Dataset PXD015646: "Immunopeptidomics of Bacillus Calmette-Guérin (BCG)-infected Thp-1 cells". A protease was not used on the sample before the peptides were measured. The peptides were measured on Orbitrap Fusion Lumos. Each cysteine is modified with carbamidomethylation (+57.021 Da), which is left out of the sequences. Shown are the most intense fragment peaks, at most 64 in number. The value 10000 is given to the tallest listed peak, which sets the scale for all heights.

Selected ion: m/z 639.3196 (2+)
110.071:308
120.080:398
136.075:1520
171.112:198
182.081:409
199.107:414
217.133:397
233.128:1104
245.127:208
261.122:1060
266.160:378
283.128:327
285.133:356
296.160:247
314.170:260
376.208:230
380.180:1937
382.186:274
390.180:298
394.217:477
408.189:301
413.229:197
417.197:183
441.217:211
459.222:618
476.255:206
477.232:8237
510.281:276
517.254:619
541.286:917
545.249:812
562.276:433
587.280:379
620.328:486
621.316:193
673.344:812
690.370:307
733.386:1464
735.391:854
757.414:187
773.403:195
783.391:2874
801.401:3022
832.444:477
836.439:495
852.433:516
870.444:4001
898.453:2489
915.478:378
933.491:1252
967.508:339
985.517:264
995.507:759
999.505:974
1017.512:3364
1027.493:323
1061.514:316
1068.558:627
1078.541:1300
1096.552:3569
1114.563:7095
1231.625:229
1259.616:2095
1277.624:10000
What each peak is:
- y1, 182.081
- y2, 283.128
- y3, 380.180
- y4, 477.232
- y6, 733.386
- y7, 870.444
- y8, 1017.512
- y9, 1114.563
- b2, 261.122
- b3, 408.189
- b4, 545.249
- b5, 673.344
- b6, 801.401
- b7, 898.453
- b8, 995.507
- b9, 1096.552
- y4-H2O, 459.222
- y5-H2O, 587.280
- y7-H2O, 852.433
- y8-H2O, 999.505
- b3-H2O, 390.180
- b6-H2O, 783.391
- b7-NH3²⁺, 441.217
- b9-H2O, 1078.541
- a2, 233.128
- a4, 517.254
- a6, 773.403
- a8, 967.508
- a9, 1068.558
- precursor, 1277.624
- PT-CO internal, 171.112
- PT internal, 199.107
- PF-CO internal, 217.133
- PF internal, 245.127
- HK internal, 266.160
- FH internal, 285.133
- PPT internal, 296.160
- PFH internal, 382.186
- HKQ internal, 394.217
- FHK internal, 413.229
- PFHK internal, 510.281
- FHKQ internal, 541.286
- PFHKQP internal, 735.391
- immonium H, 110.071
- immonium F, 120.080
- immonium Y, 136.075
Plausible peptides:
  YPFHKQPPTY | very strong
Chemical formula: C63H84N14O15 | Monoisotopic mass: 1276.6241 Da | Precursor error: +0.5 ppm | Protein match: Lipase maturation factor 2 (LMF2, Q9BU23) | Neutral mass: 1276.625 Da | Order taken from the database: none